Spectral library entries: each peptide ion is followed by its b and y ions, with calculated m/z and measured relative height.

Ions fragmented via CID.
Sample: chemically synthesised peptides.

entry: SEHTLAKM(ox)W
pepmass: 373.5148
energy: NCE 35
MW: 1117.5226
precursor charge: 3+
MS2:
moz 177.574 abundance 4 assignment b3^2
moz 205.097 abundance 121 assignment y1
moz 217.082 abundance 48 assignment b2
moz 228.098 abundance 25 assignment b4^2
moz 240.617 abundance 20 assignment y3^2
moz 276.136 abundance 130 assignment y4^2
moz 284.640 abundance 193 assignment b5^2
moz 320.158 abundance 43 assignment b6^2
moz 332.678 abundance 43 assignment y5^2
moz 352.133 abundance 999 assignment y2
moz 354.141 abundance 124 assignment b3
moz 383.202 abundance 19 assignment y6^2
moz 384.206 abundance 9 assignment b7^2
moz 451.731 abundance 202 assignment y7^2
moz 455.188 abundance 52 assignment b4
moz 457.724 abundance 95 assignment b8^2
moz 480.228 abundance 205 assignment y3
moz 516.253 abundance 154 assignment y8^2
moz 551.265 abundance 485 assignment y4
moz 568.273 abundance 40 assignment b5
moz 639.310 abundance 19 assignment b6
moz 664.349 abundance 20 assignment y5
moz 765.396 abundance 7 assignment y6
moz 767.405 abundance 54 assignment b7
//

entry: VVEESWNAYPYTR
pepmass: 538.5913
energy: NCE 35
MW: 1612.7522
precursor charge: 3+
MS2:
moz 175.119 abundance 12 assignment y1
moz 199.144 abundance 89 assignment b2
moz 220.119 abundance 1 assignment y3^2
moz 268.645 abundance 239 assignment y4^2
moz 276.167 abundance 17 assignment y2
moz 328.187 abundance 21 assignment b3
moz 350.177 abundance 227 assignment y5^2
moz 385.695 abundance 15 assignment y6^2
moz 439.230 abundance 56 assignment y3
moz 442.717 abundance 60 assignment y7^2
moz 457.229 abundance 72 assignment b4
moz 544.261 abundance 27 assignment b5
moz 579.272 abundance 25 assignment y9^2
moz 643.794 abundance 24 assignment y10^2
moz 699.346 abundance 430 assignment y5
moz 708.315 abundance 326 assignment y11^2
moz 730.341 abundance 41 assignment b6
moz 757.849 abundance 16 assignment y12^2
moz 770.383 abundance 88 assignment y6
moz 844.384 abundance 137 assignment b7
moz 884.426 abundance 17 assignment y7
moz 915.421 abundance 999 assignment b8
moz 1070.505 abundance 1 assignment y8
moz 1078.484 abundance 88 assignment b9
moz 1157.537 abundance 1 assignment y9
//

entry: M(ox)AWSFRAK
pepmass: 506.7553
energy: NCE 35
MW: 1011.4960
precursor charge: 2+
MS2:
moz 147.113 abundance 23 assignment y1
moz 218.150 abundance 47 assignment y2
moz 219.080 abundance 171 assignment b2
moz 261.163 abundance 6 assignment y4^2
moz 304.679 abundance 9 assignment y5^2
moz 374.251 abundance 117 assignment y3
moz 397.719 abundance 346 assignment y6^2
moz 398.184 abundance 346 assignment b6^2
moz 405.159 abundance 453 assignment b3
moz 433.238 abundance 122 assignment y7^2
moz 433.703 abundance 122 assignment b7^2
moz 492.191 abundance 143 assignment b4
moz 521.319 abundance 294 assignment y4
moz 608.352 abundance 999 assignment y5
moz 639.260 abundance 11 assignment b5
moz 794.431 abundance 799 assignment y6
moz 795.361 abundance 385 assignment b6
moz 865.468 abundance 113 assignment y7
moz 866.398 abundance 188 assignment b7
//

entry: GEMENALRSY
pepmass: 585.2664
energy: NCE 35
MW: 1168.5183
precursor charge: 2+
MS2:
moz 182.081 abundance 365 assignment y1
moz 187.071 abundance 31 assignment b2
moz 269.113 abundance 535 assignment y2
moz 318.112 abundance 32 assignment b3
moz 362.193 abundance 1 assignment y6^2
moz 425.214 abundance 999 assignment y3
moz 447.154 abundance 82 assignment b4
moz 451.213 abundance 156 assignment b8^2
moz 492.234 abundance 298 assignment y8^2
moz 494.729 abundance 313 assignment b9^2
moz 538.298 abundance 459 assignment y4
moz 556.756 abundance 8 assignment y9^2
moz 561.197 abundance 61 assignment b5
moz 609.336 abundance 108 assignment y5
moz 632.234 abundance 136 assignment b6
moz 723.378 abundance 227 assignment y6
moz 745.319 abundance 160 assignment b7
moz 852.421 abundance 115 assignment y7
moz 901.420 abundance 978 assignment b8
moz 983.461 abundance 75 assignment y8
moz 988.452 abundance 303 assignment b9
//

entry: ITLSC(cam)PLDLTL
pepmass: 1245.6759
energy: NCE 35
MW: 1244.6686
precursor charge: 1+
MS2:
moz 574.345 abundance 15 assignment y5
moz 575.286 abundance 71 assignment b5
moz 671.397 abundance 999 assignment y6
moz 672.339 abundance 102 assignment b6
moz 785.423 abundance 141 assignment b7
moz 831.428 abundance 480 assignment y7
moz 900.450 abundance 659 assignment b8
moz 918.460 abundance 115 assignment y8
moz 1013.534 abundance 842 assignment b9
moz 1031.544 abundance 212 assignment y9
moz 1114.581 abundance 576 assignment b10
moz 1132.592 abundance 171 assignment y10
//

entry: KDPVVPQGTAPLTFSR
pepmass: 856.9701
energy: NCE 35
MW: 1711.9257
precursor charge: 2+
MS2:
moz 244.129 abundance 15 assignment b2
moz 262.151 abundance 1 assignment y2
moz 341.182 abundance 5 assignment b3
moz 409.219 abundance 5 assignment y3
moz 411.229 abundance 26 assignment b8^2
moz 440.250 abundance 16 assignment b4
moz 475.259 abundance 1 assignment y9^2
moz 497.272 abundance 1 assignment b10^2
moz 510.267 abundance 7 assignment y4
moz 539.288 abundance 227 assignment y10^2
moz 539.319 abundance 227 assignment b5
moz 545.798 abundance 1 assignment b11^2
moz 587.814 abundance 130 assignment y11^2
moz 602.340 abundance 1 assignment b12^2
moz 623.351 abundance 2 assignment y5
moz 636.372 abundance 4 assignment b6
moz 637.349 abundance 39 assignment y12^2
moz 720.404 abundance 51 assignment y6
moz 726.398 abundance 16 assignment b14^2
moz 735.409 abundance 220 assignment y14^2
moz 764.430 abundance 11 assignment b7
moz 791.441 abundance 25 assignment y7
moz 792.923 abundance 23 assignment y15^2
moz 821.452 abundance 10 assignment b8
moz 892.489 abundance 16 assignment y8
moz 922.499 abundance 9 assignment b9
moz 949.510 abundance 42 assignment y9
moz 993.536 abundance 20 assignment b10
moz 1077.569 abundance 15 assignment y10
moz 1090.589 abundance 1 assignment b11
moz 1174.621 abundance 999 assignment y11
moz 1203.673 abundance 6 assignment b12
moz 1273.690 abundance 77 assignment y12
moz 1304.721 abundance 4 assignment b13
moz 1372.758 abundance 4 assignment y13
moz 1451.789 abundance 4 assignment b14
moz 1469.811 abundance 44 assignment y14
moz 1538.821 abundance 4 assignment b15
moz 1584.838 abundance 5 assignment y15
//

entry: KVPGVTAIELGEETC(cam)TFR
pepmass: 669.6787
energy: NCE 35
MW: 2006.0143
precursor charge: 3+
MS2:
moz 212.121 abundance 16 assignment y3^2
moz 228.171 abundance 109 assignment b2
moz 241.160 abundance 7 assignment b5^2
moz 292.136 abundance 18 assignment y4^2
moz 322.187 abundance 312 assignment y2
moz 325.223 abundance 34 assignment b3
moz 327.203 abundance 19 assignment b7^2
moz 342.660 abundance 54 assignment y5^2
moz 382.245 abundance 28 assignment b4
moz 383.745 abundance 99 assignment b8^2
moz 407.182 abundance 56 assignment y6^2
moz 423.235 abundance 424 assignment y3
moz 448.266 abundance 207 assignment b9^2
moz 471.703 abundance 98 assignment y7^2
moz 481.313 abundance 154 assignment b5
moz 500.214 abundance 218 assignment y8^2
moz 504.808 abundance 716 assignment b10^2
moz 533.319 abundance 310 assignment b11^2
moz 556.756 abundance 517 assignment y9^2
moz 582.361 abundance 138 assignment b6
moz 583.266 abundance 823 assignment y4
moz 597.840 abundance 354 assignment b12^2
moz 621.277 abundance 159 assignment y10^2
moz 653.398 abundance 360 assignment b7
moz 662.361 abundance 181 assignment b13^2
moz 677.819 abundance 10 assignment y11^2
moz 684.313 abundance 738 assignment y5
moz 712.885 abundance 999 assignment b14^2
moz 713.338 abundance 999 assignment y12^2
moz 763.861 abundance 196 assignment y13^2
moz 766.482 abundance 180 assignment b8
moz 792.901 abundance 250 assignment b15^2
moz 813.356 abundance 547 assignment y6
moz 813.396 abundance 547 assignment y14^2
moz 841.906 abundance 38 assignment y15^2
moz 843.424 abundance 486 assignment b16^2
moz 890.433 abundance 558 assignment y16^2
moz 895.525 abundance 415 assignment b9
moz 916.959 abundance 514 assignment b17^2
moz 939.967 abundance 99 assignment y17^2
moz 942.399 abundance 312 assignment y7
moz 999.420 abundance 729 assignment y8
moz 1008.609 abundance 252 assignment b10
moz 1065.630 abundance 124 assignment b11
moz 1112.504 abundance 117 assignment y9
moz 1194.673 abundance 52 assignment b12
moz 1241.547 abundance 34 assignment y10
moz 1323.715 abundance 68 assignment b13
moz 1354.631 abundance 4 assignment y11
moz 1424.763 abundance 2 assignment b14
moz 1425.668 abundance 6 assignment y12
//

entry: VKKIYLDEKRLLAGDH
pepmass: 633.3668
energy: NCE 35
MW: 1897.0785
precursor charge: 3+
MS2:
moz 200.085 abundance 1 assignment y4^2
moz 228.171 abundance 62 assignment b2
moz 235.178 abundance 9 assignment b4^2
moz 271.104 abundance 7 assignment y2
moz 313.169 abundance 1 assignment y6^2
moz 328.125 abundance 21 assignment y3
moz 356.266 abundance 21 assignment b3
moz 373.252 abundance 2 assignment b6^2
moz 391.219 abundance 9 assignment y7^2
moz 399.162 abundance 34 assignment y4
moz 455.267 abundance 158 assignment y8^2
moz 469.350 abundance 55 assignment b4
moz 495.287 abundance 1 assignment b8^2
moz 512.246 abundance 17 assignment y5
moz 519.788 abundance 162 assignment y9^2
moz 577.302 abundance 35 assignment y10^2
moz 625.330 abundance 59 assignment y6
moz 632.413 abundance 1 assignment b5
moz 715.375 abundance 374 assignment y12^2
moz 745.497 abundance 23 assignment b6
moz 750.469 abundance 48 assignment b12^2
moz 771.917 abundance 475 assignment y13^2
moz 781.432 abundance 14 assignment y7
moz 785.988 abundance 85 assignment b13^2
moz 814.498 abundance 25 assignment b14^2
moz 835.965 abundance 999 assignment y14^2
moz 860.524 abundance 80 assignment b7
moz 872.012 abundance 498 assignment b15^2
moz 900.012 abundance 21 assignment y15^2
moz 909.526 abundance 10 assignment y8
moz 989.567 abundance 62 assignment b8
moz 1038.569 abundance 18 assignment y9
moz 1117.662 abundance 5 assignment b9
moz 1153.596 abundance 3 assignment y10
moz 1266.680 abundance 1 assignment y11
moz 1273.763 abundance 3 assignment b10
moz 1429.743 abundance 3 assignment y12
//

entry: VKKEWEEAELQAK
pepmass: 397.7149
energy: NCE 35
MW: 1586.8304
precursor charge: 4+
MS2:
moz 147.113 abundance 163 assignment y1
moz 218.150 abundance 169 assignment y2
moz 224.467 abundance 25 assignment b5^3
moz 228.171 abundance 42 assignment b2
moz 230.150 abundance 113 assignment y4^2
moz 243.158 abundance 44 assignment b4^2
moz 267.482 abundance 25 assignment b6^3
moz 310.496 abundance 86 assignment b7^3
moz 330.190 abundance 78 assignment y6^2
moz 334.175 abundance 218 assignment b8^3
moz 336.197 abundance 55 assignment b5^2
moz 346.208 abundance 427 assignment y3
moz 356.266 abundance 55 assignment b3
moz 377.189 abundance 382 assignment b9^3
moz 400.719 abundance 9 assignment b6^2
moz 414.884 abundance 97 assignment b10^3
moz 454.230 abundance 45 assignment y11^3
moz 457.570 abundance 264 assignment b11^3
moz 459.232 abundance 552 assignment y8^2
moz 459.293 abundance 552 assignment y4
moz 465.240 abundance 591 assignment b7^2
moz 485.308 abundance 61 assignment b4
moz 500.759 abundance 797 assignment b8^2
moz 552.272 abundance 41 assignment y9^2
moz 565.280 abundance 999 assignment b9^2
moz 588.335 abundance 77 assignment y5
moz 621.822 abundance 154 assignment b10^2
moz 659.372 abundance 8 assignment y6
moz 671.388 abundance 2 assignment b5
moz 685.851 abundance 20 assignment b11^2
moz 721.370 abundance 9 assignment b12^2
moz 788.415 abundance 4 assignment y7
moz 929.473 abundance 1 assignment b7
moz 1000.510 abundance 4 assignment b8
//